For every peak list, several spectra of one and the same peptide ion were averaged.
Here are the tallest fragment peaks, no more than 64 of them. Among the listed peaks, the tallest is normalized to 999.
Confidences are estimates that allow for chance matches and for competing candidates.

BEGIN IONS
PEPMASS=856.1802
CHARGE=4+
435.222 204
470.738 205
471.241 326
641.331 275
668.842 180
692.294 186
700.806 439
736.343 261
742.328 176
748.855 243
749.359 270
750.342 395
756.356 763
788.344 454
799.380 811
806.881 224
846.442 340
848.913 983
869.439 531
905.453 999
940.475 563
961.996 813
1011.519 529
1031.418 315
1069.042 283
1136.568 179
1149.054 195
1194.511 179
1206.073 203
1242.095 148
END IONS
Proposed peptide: FHVSAVDLAANC[Carbamidomethyl]DVLIVTC[Carbamidomethyl]SLTAETHHVVSR (prob. 99%)
Elemental formula: C147H237N43O47S2; Monoisotopic mass: 3420.6918 Da; Intensity explained: 81%
Peak assignments: b8^2 (435.222), b9^2 (470.738), b6 (641.331), y12^2 (668.842), b13-NH3^2 (692.294), b13^2 (700.806), y13^2 (748.855), y13^2 iso1 (749.359), b14^2 (750.342), b7 (756.356), y14^2 (799.380), b15^2 (806.881), y15^2 (848.913), b8 (869.439), y16^2 (905.453), b9 (940.475), y17^2 (961.996), b10 (1011.519), y19^2 (1069.042), y10 (1136.568), y20^2 (1149.054), y21^2 (1206.073)

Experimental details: Organism of origin: Zea mays. Fragmentation = CID.